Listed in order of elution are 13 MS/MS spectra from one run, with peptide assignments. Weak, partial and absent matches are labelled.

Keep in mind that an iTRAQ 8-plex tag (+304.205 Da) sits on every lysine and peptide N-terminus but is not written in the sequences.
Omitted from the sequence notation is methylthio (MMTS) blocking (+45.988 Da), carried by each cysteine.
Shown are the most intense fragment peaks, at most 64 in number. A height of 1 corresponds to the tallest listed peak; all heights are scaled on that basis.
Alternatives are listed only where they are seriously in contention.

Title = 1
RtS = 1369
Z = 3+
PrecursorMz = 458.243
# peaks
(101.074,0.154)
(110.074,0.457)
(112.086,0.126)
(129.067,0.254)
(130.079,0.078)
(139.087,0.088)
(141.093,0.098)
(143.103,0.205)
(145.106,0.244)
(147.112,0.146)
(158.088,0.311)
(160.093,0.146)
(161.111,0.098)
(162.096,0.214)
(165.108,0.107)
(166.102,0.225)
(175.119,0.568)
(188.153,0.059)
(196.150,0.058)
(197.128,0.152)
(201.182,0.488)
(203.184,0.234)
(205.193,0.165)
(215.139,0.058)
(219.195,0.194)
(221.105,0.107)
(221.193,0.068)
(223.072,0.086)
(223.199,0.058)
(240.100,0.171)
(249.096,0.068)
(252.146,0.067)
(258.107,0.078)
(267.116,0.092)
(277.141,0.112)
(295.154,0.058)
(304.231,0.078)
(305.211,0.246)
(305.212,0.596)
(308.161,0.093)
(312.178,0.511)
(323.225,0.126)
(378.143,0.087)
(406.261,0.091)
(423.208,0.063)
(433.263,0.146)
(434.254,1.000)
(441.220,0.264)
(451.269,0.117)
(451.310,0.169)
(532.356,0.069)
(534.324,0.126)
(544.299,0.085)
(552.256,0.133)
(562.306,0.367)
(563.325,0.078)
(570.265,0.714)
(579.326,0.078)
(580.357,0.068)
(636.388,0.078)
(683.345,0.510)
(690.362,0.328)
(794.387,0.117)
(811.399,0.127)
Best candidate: EQQIEEHR (very strong)
Protein: Drebrin (DBN1, Q16643)
Interpreted peaks: Imm-H (110.074); Imm-R-NH3 (112.086); y1 (175.119); y2-NH3 (295.154); cleaved tag (305.212); y2 (312.178); a1 (406.261); y3-H2O (423.208); b1 (434.254); y3 (441.220); a2 (534.324); b2-H2O (544.299); y4-H2O (552.256); b2 (562.306); y4 (570.265); y5 (683.345); b3 (690.362); y6-NH3 (794.387); y6 (811.399)

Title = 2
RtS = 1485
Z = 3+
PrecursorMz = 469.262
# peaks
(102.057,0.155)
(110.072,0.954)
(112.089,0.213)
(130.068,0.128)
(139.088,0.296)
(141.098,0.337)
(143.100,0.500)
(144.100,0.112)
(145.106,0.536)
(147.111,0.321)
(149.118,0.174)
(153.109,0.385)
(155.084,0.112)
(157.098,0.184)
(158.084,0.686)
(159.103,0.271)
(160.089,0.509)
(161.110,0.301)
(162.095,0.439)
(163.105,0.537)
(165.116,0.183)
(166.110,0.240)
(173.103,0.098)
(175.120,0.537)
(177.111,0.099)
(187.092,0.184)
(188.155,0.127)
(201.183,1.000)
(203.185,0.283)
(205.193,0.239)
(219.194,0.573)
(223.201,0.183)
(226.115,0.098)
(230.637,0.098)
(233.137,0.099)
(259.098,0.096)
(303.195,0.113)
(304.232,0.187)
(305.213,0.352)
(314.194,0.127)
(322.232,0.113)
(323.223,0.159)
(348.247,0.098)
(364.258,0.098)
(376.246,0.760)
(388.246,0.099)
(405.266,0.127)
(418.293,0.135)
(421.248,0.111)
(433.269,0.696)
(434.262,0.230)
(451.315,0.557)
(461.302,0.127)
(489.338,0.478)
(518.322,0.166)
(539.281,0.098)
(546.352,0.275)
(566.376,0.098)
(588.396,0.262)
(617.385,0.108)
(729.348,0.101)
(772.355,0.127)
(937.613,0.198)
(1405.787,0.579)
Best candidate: QLAAEEERR (moderate)
Interpreted peaks: y1 (175.120); y3++ (230.637); cleaved tag (305.213); y2-NH3 (314.194); b1 (433.269); b2 (546.352); b3 (617.385); y6-NH3 (772.355)

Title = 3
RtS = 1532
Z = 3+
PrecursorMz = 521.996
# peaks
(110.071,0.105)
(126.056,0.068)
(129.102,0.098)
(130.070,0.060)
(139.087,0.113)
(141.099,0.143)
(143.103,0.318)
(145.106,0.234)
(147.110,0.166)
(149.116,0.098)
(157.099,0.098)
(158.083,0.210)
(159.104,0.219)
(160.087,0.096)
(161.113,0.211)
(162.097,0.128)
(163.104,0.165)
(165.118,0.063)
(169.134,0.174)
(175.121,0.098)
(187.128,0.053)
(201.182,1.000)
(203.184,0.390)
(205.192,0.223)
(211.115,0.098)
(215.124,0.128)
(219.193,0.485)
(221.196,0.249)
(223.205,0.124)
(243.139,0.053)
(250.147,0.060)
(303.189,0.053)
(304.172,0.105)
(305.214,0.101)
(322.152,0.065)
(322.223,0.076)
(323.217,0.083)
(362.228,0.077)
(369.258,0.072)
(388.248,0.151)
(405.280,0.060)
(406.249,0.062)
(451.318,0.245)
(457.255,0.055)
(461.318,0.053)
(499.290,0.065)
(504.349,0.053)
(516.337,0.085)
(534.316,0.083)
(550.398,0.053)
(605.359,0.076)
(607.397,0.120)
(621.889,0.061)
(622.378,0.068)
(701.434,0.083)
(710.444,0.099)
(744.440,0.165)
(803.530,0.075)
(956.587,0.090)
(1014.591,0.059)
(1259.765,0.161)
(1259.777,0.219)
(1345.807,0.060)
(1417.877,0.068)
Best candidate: TQARPVGVK (strong)
Protein: Activator of 90 kDa heat shock protein ATPase homolog 1 (AHSA1, O95433)
Interpreted peaks: cleaved tag (305.214); y1 (451.318); b7-NH3++ (499.290); b2 (534.316); b3 (605.359); y3 (607.397); b4-NH3 (744.440); y5 (803.530); b7 (1014.591)

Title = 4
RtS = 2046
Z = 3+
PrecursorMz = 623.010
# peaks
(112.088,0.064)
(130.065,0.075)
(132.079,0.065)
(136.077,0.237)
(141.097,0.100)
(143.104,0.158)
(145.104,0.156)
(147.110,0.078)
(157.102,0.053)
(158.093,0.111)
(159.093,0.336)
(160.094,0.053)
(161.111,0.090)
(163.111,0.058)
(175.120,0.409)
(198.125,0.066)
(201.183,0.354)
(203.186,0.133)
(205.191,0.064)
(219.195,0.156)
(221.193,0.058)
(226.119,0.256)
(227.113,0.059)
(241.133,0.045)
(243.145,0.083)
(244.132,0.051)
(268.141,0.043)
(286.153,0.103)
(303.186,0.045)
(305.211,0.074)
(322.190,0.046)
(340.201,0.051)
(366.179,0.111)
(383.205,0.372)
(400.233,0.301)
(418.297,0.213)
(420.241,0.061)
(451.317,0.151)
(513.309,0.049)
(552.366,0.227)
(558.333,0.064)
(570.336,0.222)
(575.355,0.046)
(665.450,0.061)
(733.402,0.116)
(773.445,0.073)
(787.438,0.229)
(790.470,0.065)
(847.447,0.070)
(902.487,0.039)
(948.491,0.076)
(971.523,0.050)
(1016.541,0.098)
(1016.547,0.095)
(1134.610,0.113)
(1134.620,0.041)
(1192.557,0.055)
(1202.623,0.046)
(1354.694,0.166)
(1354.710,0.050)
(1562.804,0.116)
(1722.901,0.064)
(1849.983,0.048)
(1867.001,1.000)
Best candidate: LTRDETNYGIPQR (strong)
Protein: Small ribosomal subunit protein RACK1 (RACK1, P63244)
Interpreted peaks: Imm-R-NH3 (112.088); Imm-Y (136.077); y1-NH3 (158.093); y1 (175.120); y2-NH3 (286.153); cleaved tag (305.211); y3-NH3 (383.205); y3 (400.233); b1 (418.297); y4 (513.309); y5 (570.336); y6 (733.402); b4-NH3 (773.445); b4 (790.470); y7 (847.447); b5-NH3 (902.487); y8 (948.491); b7 (1134.610); y10 (1192.557); b9 (1354.694); p (1867.001)

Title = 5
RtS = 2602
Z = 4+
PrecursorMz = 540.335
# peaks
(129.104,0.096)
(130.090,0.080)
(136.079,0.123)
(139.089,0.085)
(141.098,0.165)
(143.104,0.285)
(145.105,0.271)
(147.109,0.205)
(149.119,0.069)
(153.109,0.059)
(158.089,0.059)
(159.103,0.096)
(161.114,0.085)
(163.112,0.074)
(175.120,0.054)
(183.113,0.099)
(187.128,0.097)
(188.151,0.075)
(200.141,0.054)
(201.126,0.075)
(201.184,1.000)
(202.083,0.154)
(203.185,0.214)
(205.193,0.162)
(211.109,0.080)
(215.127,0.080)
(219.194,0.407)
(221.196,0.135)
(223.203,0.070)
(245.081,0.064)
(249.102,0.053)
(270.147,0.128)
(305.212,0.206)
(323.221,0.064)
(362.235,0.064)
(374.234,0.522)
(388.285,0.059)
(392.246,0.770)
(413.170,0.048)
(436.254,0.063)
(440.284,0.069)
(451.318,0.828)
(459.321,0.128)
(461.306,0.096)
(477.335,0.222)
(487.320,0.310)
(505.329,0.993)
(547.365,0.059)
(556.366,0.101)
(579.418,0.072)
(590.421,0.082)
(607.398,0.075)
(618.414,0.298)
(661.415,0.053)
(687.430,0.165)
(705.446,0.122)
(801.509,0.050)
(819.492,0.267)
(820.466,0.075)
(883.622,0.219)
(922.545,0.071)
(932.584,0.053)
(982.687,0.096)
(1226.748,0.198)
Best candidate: SLLSNLDEVKK (very strong)
Protein: Programmed cell death 6-interacting protein (PDCD6IP, Q8WUM4)
Interpreted peaks: internal LS-H2O (183.113); internal LS (201.126); internal SN (202.083); cleaved tag (305.212); b1 (392.246); y1 (451.318); a2 (477.335); b2-H2O (487.320); b2 (505.329); y4-H2O++ (547.365); y4++ (556.366); a3 (590.421); b3 (618.414); y6-H2O++ (661.415); b4-H2O (687.430); b4 (705.446); b5 (819.492); y2 (883.622); b6 (932.584); y3 (982.687); y5 (1226.748)

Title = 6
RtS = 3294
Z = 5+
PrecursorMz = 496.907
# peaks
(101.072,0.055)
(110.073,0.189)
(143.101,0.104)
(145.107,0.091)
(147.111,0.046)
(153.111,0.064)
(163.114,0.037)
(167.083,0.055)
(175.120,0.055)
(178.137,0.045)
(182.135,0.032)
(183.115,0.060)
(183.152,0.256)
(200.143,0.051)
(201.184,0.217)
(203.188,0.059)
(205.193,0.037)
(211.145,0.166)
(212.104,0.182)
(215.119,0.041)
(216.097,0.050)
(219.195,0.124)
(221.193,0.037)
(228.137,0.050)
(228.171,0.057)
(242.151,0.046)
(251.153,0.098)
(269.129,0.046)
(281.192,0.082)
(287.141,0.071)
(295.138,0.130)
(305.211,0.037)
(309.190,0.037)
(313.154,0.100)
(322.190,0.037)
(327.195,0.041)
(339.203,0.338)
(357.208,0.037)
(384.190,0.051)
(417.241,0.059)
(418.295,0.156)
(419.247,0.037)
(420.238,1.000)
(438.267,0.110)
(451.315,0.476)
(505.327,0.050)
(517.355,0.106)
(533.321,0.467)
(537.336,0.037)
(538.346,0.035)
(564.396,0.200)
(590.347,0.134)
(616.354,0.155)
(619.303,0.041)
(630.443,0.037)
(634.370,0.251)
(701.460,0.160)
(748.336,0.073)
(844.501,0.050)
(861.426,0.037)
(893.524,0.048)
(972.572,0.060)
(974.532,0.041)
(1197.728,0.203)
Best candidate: DITPLQVVLPNTALHLK (very strong)
Protein: Major vault protein (MVP, Q14764)
Interpreted peaks: Imm-Q (101.072); Imm-H (110.073); internal PL (211.145); internal PN (212.104); internal NT (216.097); internal LQ (242.151); cleaved tag (305.211); internal PLQ (339.203); internal PNTA (384.190); b1 (420.238); internal PLQV (438.267); y1 (451.315); a2 (505.327); b2 (533.321); internal PLQVV (537.336); y2 (564.396); b3-H2O (616.354); b3 (634.370); y3 (701.460); b5 (844.501); b6 (972.572); y8 (1197.728)

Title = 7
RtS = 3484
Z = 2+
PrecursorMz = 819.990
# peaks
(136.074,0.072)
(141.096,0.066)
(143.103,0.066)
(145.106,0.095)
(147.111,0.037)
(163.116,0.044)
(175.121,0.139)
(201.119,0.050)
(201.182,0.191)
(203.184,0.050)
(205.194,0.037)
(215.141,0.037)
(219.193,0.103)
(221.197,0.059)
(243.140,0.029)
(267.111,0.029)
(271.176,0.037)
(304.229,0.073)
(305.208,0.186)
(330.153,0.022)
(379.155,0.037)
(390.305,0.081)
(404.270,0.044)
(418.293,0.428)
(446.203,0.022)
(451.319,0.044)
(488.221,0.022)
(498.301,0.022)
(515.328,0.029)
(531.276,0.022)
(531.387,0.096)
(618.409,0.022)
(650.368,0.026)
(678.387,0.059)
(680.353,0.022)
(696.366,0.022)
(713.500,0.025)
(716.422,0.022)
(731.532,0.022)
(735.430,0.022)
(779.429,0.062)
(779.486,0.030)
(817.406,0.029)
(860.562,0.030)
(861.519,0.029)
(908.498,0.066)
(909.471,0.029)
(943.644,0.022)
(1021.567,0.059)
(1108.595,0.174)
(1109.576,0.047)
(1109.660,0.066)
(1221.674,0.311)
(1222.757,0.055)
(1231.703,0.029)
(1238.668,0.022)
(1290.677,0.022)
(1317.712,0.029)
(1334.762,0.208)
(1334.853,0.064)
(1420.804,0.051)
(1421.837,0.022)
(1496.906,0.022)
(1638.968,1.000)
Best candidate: IISLETYNLLR (very strong)
Protein: Plectin (PLEC, Q15149)
Interpreted peaks: Imm-Y (136.074); y1 (175.121); y2-NH3 (271.176); a1 (390.305); b1 (418.293); y4-NH3 (498.301); y4 (515.328); b2 (531.387); b3 (618.409); y5 (678.387); b4-H2O (713.500); y6 (779.429); y7 (908.498); y8 (1021.567); y9 (1108.595); y10 (1221.674); b9-NH3 (1334.762); p (1638.968)

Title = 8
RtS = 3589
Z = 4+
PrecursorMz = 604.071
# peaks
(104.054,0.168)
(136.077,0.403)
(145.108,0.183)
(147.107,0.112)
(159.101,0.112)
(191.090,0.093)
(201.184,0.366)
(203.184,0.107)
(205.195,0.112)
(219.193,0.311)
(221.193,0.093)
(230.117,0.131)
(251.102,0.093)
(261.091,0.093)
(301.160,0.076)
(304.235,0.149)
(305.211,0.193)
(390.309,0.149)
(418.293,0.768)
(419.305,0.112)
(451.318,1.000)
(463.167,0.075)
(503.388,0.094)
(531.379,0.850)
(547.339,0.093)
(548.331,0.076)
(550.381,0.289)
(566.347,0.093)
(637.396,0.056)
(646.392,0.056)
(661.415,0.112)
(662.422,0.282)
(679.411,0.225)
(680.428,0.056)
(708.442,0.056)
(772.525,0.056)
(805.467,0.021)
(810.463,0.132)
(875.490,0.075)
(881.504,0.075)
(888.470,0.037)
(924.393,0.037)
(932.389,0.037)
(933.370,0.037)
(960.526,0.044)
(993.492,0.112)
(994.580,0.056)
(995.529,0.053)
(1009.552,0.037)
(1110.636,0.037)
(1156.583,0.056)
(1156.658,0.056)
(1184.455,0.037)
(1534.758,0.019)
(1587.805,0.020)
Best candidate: LLMSEDYFTQAMEVK (very strong)
Protein: Leucine-rich PPR motif-containing protein, mitochondrial (LRPPRC, P42704)
Interpreted peaks: Imm-M (104.054); Imm-Y (136.077); internal ME (261.091); cleaved tag (305.211); a1 (390.309); b1 (418.293); y1 (451.318); a2 (503.388); b2 (531.379); y2 (550.381); y3-H2O (661.415); b3 (662.422); y4 (810.463); y5 (881.504); y6 (1009.552); b7 (1156.583)

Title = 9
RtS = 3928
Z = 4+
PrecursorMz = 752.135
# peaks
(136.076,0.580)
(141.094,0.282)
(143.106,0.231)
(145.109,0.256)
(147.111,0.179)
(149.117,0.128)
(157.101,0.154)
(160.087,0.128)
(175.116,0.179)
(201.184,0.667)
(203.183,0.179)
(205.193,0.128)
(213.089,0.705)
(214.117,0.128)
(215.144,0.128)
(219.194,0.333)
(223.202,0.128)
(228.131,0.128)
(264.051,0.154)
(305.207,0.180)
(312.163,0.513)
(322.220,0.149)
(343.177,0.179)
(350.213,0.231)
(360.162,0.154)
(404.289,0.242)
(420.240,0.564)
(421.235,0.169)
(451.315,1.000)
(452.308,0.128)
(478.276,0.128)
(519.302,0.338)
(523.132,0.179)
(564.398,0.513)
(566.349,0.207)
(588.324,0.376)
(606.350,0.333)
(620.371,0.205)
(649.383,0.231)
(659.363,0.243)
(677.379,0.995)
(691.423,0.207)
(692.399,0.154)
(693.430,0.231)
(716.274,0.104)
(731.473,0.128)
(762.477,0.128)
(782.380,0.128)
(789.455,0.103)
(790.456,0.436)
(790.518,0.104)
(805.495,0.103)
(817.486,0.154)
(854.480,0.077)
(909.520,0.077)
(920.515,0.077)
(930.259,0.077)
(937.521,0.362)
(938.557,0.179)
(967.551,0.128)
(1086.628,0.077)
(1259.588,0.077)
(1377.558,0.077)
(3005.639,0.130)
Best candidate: DVSALFPDVVNCMQTDNLELK (strong)
Protein: AP-1 complex subunit beta-1 (AP1B1, Q10567)
Interpreted peaks: b1 (420.240); y1 (451.315); b2 (519.302); y2 (564.398); b3-H2O (588.324); b3 (606.350); b4-H2O (659.363); b4 (677.379); y3 (693.430); b5 (790.456); b6 (937.521)

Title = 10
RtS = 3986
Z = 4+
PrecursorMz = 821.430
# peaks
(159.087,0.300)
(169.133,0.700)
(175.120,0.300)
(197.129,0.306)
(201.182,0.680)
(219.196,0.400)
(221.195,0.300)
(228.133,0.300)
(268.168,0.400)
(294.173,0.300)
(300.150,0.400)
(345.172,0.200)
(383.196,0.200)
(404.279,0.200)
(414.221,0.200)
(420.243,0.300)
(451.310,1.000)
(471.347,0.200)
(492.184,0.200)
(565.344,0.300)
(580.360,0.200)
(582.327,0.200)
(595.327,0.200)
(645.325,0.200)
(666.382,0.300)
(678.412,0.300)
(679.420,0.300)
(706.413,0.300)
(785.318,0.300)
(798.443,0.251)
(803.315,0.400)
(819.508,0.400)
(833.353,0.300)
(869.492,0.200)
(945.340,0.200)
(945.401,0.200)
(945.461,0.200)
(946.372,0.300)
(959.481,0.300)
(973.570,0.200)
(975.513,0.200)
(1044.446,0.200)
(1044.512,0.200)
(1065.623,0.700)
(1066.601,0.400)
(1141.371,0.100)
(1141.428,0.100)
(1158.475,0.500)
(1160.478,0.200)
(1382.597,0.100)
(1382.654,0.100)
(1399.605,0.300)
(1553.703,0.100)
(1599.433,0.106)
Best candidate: DDCFNVNIQPPVGELLLPVAMSEK (strong)
Protein: AP-3 complex subunit beta-1 (AP3B1, O00203)
Interpreted peaks: b1 (420.243); y1 (451.310); y2 (580.360); y4 (798.443); b6 (1044.446); b7 (1158.475); b9-NH3 (1382.597); b9 (1399.605)

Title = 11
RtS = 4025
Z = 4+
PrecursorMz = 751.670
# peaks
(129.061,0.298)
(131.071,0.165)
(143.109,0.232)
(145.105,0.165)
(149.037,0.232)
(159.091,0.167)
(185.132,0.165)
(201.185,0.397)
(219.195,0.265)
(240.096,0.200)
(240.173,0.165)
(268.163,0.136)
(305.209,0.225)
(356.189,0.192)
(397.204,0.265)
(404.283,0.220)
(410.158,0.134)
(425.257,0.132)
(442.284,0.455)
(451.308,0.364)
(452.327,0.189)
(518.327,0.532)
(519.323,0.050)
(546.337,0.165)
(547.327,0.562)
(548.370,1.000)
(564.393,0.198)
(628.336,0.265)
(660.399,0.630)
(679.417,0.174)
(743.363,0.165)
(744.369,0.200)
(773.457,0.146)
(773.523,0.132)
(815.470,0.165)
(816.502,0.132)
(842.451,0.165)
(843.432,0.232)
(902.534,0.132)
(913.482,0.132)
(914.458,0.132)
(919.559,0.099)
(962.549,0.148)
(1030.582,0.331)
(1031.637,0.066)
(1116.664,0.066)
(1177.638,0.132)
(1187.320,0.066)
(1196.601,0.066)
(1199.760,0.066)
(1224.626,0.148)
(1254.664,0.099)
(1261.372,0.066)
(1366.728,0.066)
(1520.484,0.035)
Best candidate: NQLIEQFPGIEPWLNQIMPK (strong)
Protein: Malignant T-cell-amplified sequence 1 (MCTS1, Q9ULC4)
Interpreted peaks: Imm-W (159.091); a2 (519.323); y2 (548.370); b3 (660.399); y3 (679.417); b5 (902.534); b6 (1030.582); b7 (1177.638)

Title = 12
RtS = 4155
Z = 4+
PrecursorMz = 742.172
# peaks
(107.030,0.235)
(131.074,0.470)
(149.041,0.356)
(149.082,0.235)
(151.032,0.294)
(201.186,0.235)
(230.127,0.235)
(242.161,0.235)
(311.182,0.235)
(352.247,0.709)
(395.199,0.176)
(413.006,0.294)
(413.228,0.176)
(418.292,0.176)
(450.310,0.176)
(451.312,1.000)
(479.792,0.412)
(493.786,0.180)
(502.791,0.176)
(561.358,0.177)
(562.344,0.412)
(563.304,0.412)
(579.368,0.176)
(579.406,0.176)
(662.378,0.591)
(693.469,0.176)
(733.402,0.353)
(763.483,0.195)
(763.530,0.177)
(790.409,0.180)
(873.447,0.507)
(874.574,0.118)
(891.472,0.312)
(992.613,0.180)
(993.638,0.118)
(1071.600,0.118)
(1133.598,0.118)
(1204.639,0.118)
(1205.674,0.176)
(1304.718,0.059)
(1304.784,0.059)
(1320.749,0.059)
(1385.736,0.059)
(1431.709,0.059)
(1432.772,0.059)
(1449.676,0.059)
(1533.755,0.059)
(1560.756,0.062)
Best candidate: EEVAGTLEAVQTIQSITQALQK (strong)
Protein: F-BAR domain only protein 2 (FCHO2, Q0JRZ9)
Interpreted peaks: y1 (451.312); y2-NH3 (562.344); b2 (563.304); y2 (579.368); b3 (662.378); b4 (733.402); b5 (790.409); b6-H2O (873.447); b6 (891.472); y6 (992.613); b8 (1133.598); b9 (1204.639)

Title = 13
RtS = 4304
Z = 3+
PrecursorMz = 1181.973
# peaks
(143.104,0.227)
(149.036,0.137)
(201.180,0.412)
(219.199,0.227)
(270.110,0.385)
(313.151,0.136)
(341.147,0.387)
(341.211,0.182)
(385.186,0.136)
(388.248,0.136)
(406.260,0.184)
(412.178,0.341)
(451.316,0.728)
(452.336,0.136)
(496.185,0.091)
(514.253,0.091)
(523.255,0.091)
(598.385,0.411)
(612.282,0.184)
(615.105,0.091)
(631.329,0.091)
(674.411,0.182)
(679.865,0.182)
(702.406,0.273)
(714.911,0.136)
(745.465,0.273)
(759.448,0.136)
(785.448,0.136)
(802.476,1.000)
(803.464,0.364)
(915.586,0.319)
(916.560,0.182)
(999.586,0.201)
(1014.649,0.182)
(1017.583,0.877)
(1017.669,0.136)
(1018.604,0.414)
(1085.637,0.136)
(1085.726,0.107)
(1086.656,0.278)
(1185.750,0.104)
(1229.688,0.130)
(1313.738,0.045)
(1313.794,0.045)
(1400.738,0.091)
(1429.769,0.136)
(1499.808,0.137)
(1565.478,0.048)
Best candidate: TGPAATTLPDGAAAESLVESSEVAVIGFFK (strong)
Protein: Protein disulfide-isomerase (P4HB, P07237)
Interpreted peaks: internal PDG (270.110); internal PDGA (341.147); b1 (406.260); y1 (451.316); y2 (598.385); a5 (674.411); b5 (702.406); y3 (745.465); b6-H2O (785.448); y4 (802.476); b6 (803.464); b8-H2O (999.586); y6 (1014.649); b8 (1017.583); b10 (1229.688); y9 (1313.794); b14 (1499.808)

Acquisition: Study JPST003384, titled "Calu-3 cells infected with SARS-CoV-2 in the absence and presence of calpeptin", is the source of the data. Species: Homo sapiens. Sample conditions: strain: Calu-3; material: cells. Protease for the digest: trypsin. Source instrument: TripleTOF 5600.